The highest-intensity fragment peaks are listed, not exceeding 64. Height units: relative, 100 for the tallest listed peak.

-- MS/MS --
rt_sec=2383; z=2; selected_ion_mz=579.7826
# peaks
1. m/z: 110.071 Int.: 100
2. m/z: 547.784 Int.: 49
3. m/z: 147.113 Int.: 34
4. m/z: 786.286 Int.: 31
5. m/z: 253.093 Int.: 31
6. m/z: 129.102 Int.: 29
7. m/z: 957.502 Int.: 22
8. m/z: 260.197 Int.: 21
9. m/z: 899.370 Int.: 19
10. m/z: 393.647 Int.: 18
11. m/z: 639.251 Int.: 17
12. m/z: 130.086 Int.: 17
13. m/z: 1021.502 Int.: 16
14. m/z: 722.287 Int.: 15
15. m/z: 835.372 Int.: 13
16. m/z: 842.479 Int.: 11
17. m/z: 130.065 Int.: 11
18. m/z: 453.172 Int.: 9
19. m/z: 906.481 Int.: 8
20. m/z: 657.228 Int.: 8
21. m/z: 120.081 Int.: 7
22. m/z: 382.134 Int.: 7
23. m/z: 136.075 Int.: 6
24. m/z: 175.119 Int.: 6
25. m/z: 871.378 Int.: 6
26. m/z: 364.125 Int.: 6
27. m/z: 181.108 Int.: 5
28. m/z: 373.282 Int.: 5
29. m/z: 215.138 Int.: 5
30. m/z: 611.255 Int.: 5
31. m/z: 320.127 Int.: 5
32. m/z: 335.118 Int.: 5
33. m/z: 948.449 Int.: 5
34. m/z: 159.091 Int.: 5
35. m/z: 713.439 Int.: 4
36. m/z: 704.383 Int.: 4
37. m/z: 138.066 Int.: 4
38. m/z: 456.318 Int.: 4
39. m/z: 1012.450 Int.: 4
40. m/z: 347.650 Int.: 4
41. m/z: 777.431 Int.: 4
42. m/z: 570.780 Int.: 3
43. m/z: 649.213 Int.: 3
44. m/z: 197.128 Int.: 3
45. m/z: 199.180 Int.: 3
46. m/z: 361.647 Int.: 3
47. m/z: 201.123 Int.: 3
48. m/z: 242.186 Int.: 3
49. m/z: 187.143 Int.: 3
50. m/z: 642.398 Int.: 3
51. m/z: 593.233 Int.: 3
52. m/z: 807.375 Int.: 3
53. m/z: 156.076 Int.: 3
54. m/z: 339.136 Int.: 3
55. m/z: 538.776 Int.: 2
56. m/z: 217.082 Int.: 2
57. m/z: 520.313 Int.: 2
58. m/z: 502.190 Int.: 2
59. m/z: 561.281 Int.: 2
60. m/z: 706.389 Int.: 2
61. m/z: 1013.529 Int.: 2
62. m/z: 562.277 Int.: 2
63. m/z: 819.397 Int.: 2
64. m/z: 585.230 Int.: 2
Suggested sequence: HDEAWM[+15.9949]ILK (confidence 99%)
PTMs: oxidation on M6
Formula: C52H79N13O15S
Calculated mass: 1157.5539 Da
Error: -2.8 ppm
Cleavages seen: 8 of 8
Order not fixed by the main ion series: none
Fragment ions: y1 = 147.113, y2 = 260.197, y3 = 373.282, y4 = 520.313, y5 = 706.389, y6 = 777.431, y7 = 906.481, y8 = 1021.502, b2 = 253.093, b3 = 382.134, b4 = 453.172, b5 = 639.251, b5++ = 320.127, b6 = 786.286, b6++ = 393.647, b7 = 899.370, b8 = 1012.450, y1-H2O = 129.102, y1-NH3 = 130.086, y2-H2O = 242.186, y4-CH4SO = 456.318, y5-CH4SO = 642.398, y7-CH4SO = 842.479, y8-CH4SO = 957.502, b3-H2O = 364.125, b6-CH4SO = 722.287, b7-CH4SO = 835.372, a5 = 611.255, a7 = 871.378, precursor-CH4SO++ = 547.784, precursor-H2O++ = 570.780, int(DEAW) = 502.190, Imm-H = 110.071, Imm-W = 159.091

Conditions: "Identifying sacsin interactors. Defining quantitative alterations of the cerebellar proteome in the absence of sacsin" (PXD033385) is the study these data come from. The study covers Homo sapiens and Mus musculus. Sample conditions: strain: C57BL/6; material: cerebellum; genotype: Sacs knockout; extract: whole tissue lysate (8 M urea); method: Orbitrap Exploris 480. For digestion, trypsin was used. How were the ions fragmented? By HCD.